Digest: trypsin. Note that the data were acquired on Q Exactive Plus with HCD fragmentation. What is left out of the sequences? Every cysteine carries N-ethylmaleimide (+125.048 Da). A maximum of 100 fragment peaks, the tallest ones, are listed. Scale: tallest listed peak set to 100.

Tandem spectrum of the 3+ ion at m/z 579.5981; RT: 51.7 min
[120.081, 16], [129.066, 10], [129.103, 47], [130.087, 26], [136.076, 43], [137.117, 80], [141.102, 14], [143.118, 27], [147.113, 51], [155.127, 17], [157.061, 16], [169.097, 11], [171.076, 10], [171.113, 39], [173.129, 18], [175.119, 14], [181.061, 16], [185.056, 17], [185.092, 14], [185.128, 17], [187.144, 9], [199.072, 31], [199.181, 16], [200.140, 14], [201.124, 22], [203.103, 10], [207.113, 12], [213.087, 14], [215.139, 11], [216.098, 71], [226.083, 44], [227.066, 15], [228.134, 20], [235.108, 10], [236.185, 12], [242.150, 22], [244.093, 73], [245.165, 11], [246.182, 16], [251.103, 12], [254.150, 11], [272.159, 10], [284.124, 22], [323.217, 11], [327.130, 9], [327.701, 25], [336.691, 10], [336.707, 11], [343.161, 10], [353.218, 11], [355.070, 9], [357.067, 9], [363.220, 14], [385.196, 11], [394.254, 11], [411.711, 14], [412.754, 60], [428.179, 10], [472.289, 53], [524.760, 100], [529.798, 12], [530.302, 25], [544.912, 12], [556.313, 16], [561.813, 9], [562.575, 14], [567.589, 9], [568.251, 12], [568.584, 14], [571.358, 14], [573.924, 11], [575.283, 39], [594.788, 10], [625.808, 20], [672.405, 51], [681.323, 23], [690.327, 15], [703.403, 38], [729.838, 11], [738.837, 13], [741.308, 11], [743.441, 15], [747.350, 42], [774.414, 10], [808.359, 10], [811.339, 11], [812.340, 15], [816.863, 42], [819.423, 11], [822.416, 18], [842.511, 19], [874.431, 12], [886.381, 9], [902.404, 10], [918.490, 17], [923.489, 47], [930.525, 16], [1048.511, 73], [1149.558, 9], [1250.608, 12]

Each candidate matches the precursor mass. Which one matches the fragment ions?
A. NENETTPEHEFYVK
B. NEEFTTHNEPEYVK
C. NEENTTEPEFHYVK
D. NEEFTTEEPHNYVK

Choose A, NENETTPEHEFYVK.

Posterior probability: 99%
Fragment ions: y1 = 147.113 | y2 = 246.182 | y4 = 556.313 | y6 = 822.416 | y6^2 = 411.711 | y8 = 1048.511 | y8^2 = 524.760 | y9 = 1149.558 | y9^2 = 575.283 | y10 = 1250.608 | y10^2 = 625.808 | y11^2 = 690.327 | y12^2 = 747.350 | b2 = 244.093 | y1-18 = 129.103 | y1-17 = 130.087 | y11-18^2 = 681.323 | y12-17^2 = 738.837 | b2-18 = 226.083 | b2-17 = 227.066 | a2 = 216.098 | p-17^3 = 573.924 | F immonium = 120.081 | Y immonium = 136.076